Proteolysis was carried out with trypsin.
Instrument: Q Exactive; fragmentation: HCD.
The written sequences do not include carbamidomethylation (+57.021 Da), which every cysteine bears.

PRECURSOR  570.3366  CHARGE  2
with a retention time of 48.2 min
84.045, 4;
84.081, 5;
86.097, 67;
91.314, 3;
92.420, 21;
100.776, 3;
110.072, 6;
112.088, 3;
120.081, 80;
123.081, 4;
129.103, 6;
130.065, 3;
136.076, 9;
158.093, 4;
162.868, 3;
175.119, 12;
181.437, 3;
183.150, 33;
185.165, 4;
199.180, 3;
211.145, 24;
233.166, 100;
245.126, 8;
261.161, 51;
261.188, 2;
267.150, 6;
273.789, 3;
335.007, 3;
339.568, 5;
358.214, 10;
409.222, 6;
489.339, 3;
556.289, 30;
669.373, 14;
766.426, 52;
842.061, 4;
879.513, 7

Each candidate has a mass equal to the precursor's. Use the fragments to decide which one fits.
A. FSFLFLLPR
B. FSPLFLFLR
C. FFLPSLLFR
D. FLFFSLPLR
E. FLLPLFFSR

E

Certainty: 0.99
Assigned peaks: y1 = 175.12; y3 = 409.22; y4 = 556.29; y5 = 669.37; y6 = 766.43; y7 = 879.51; b2 = 261.16; y1-NH3 = 158.09; y2-NH3 = 245.13; a2 = 233.17; int(LP-CO) = 183.15; int(LP) = 211.15; int(PLF) = 358.21; L/I immonium = 86.10; R-NH3 immonium = 112.09; F immonium = 120.08